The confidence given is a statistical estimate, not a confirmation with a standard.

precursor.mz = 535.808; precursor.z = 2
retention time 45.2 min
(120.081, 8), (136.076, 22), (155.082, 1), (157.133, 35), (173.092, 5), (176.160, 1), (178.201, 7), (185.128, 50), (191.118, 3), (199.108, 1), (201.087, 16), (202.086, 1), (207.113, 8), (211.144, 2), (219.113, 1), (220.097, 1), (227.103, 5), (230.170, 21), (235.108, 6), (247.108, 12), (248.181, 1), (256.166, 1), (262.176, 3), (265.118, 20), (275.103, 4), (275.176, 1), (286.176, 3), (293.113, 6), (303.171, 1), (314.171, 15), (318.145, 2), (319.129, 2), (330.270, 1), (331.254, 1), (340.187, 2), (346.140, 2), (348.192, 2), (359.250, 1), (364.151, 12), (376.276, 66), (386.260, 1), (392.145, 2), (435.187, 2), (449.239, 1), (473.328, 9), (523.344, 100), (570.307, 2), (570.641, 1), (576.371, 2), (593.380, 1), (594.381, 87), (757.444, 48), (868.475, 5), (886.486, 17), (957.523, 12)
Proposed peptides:
- IAEYAFK(tmt) (confidence 99%)
Explained intensity: 89%
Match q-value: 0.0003
Protein: Isocitrate dehydrogenase [NAD] subunit gamma 1, mitochondrial (Idh3g, P70404)
Protein's organism: Mus musculus
Observed mass: 1069.601 Da
Residues the ladder does not order: none
Annotation: 376.276 -> y(1) +K(tmt), 523.344 -> y(2) +F, 594.381 -> y(3) +A, 757.444 -> y(4) +Y, 886.486 -> y(5) +E, 957.523 -> y(6) +A, 185.128 -> b(2) +IA, 314.171 -> b(3) +E, 359.250 -> y(1)-NH3, 576.371 -> y(3)-H2O, 868.475 -> y(5)-H2O, 157.133 -> a(2), 286.176 -> a(3), 173.092 -> AE-CO internal, 191.118 -> AF-CO internal, 201.087 -> AE internal, 207.113 -> YA-CO internal, 219.113 -> AF internal, 235.108 -> YA internal, 265.118 -> EY-CO internal, 275.103 -> EY-H2O internal, 293.113 -> EY internal, 346.140 -> AEY-H2O internal, 364.151 -> AEY internal, 435.187 -> AEYA internal, 120.081 -> F immonium, 136.076 -> Y immonium, 230.170 -> tag ion

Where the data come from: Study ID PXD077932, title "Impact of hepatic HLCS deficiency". The origin of the sample is Mus musculus. Sample details: run type: fraction series; material: liver; genotype: Hlcs floxed; time: 24 h fasted; tmt mix: eGFP-injected control and iCre-injected Hlcs liver knockout; fraction: 13. The digestion used trypsin. Instrument: Orbitrap Fusion Lumos; fragmentation: HCD.